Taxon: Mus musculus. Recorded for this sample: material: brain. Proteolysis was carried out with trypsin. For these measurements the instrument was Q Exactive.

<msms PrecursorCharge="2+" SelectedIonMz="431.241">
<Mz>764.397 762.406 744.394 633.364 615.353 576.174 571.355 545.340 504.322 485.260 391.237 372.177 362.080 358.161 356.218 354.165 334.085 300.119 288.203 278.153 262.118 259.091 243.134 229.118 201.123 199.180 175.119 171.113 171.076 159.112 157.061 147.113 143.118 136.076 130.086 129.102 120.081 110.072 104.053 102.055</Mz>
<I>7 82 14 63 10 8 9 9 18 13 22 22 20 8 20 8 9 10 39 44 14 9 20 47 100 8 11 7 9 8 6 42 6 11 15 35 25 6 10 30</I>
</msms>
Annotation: 147.113 = y1, 278.153 = y2, 391.237 = y3, 504.322 = y4, 633.364 = y5, 762.406 = y6, 229.118 = b2, 358.161 = b3, 129.102 = y1-H2O, 130.086 = y1-NH3, 615.353 = y5-H2O, 744.394 = y6-H2O, 201.123 = a2, 243.134 = int EL, 259.091 = int EE, 354.165 = int EEL-H2O, 356.218 = int ELL, 372.177 = int EEL, 485.260 = int EELL, 102.055 = immonium E, 104.053 = immonium M
Leading candidate: VEELLMK, probability 0.99
Mods: none
Formula: C38H68N8O12S
Theoretical neutral mass: 860.4677 Da
Intensity explained: 74%
Backbone bonds with an ion: 6 of 6
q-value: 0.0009
Source protein: S phase cyclin A-associated protein in the ER (Scaper, F8VQ70)
Protein positions: 687-693
Protein's organism: Mus musculus
Observed mass: 860.467 Da
Order not shown by the fragments: none